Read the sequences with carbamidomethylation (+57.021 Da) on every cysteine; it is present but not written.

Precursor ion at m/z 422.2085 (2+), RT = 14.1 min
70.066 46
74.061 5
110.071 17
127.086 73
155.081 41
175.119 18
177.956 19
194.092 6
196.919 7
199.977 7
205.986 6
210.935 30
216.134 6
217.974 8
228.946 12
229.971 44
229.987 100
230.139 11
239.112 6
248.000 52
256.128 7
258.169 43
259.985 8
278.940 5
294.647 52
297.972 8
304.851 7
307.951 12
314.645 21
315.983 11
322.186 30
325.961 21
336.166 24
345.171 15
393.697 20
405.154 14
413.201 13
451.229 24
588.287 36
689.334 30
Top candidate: GPTHEFR
Confidence in the match: confident, 99%
Mods: none
Monoisotopic mass: 842.4035 Da
Error: -1.2 ppm
Matched intensity: 50%
Cleavages seen: 6 of 6
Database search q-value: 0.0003
Organism: Mus musculus
Precursor neutral mass: 842.402 Da
Order taken from the database: none
Ions assigned:
* 70.066 = imm P
* 74.061 = imm T
* 110.071 = imm H
* 127.086 = a2
* 155.081 = b2
* 175.119 = y1
* 239.112 = internal-TH
* 256.128 = b3
* 294.647 = y4²⁺
* 322.186 = y2
* 336.166 = y5-H2O²⁺
* 345.171 = y5²⁺
* 393.697 = y6²⁺
* 413.201 = precursor-H2O²⁺
* 451.229 = y3
* 588.287 = y4
* 689.334 = y5

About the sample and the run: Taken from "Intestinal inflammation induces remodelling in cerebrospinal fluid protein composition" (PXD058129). Species of origin: Mus musculus. Recorded for this sample: material: cerebrospinal fluid; extract: ENRICH-iST bead enrichment. Protease used: trypsin. Instrument: Q Exactive.